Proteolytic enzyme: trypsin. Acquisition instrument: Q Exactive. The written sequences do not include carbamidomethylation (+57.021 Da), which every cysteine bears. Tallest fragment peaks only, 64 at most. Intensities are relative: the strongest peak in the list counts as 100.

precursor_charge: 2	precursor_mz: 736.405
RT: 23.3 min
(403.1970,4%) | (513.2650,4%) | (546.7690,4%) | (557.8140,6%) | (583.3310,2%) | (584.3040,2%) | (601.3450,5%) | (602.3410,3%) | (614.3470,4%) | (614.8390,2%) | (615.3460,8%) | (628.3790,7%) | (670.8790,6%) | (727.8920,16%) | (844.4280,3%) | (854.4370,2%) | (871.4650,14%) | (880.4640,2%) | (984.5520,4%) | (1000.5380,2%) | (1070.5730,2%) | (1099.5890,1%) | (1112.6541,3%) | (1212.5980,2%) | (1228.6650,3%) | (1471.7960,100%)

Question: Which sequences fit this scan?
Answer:
- MLDKLNERPDLK: 0.99

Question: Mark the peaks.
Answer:
628.3790 y5
871.4650 y7
984.5520 y8
1112.6541 y9
614.3470 y10²⁺
670.8790 y11²⁺
601.3450 b5
844.4280 b7
1000.5380 b8
1212.5980 b10
854.4370 y7-NH3
583.3310 b5-H2O
584.3040 b5-NH3
727.8920 precursor-NH3²⁺
1471.7960 precursor

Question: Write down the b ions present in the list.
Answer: b5, b7, b8 and b10.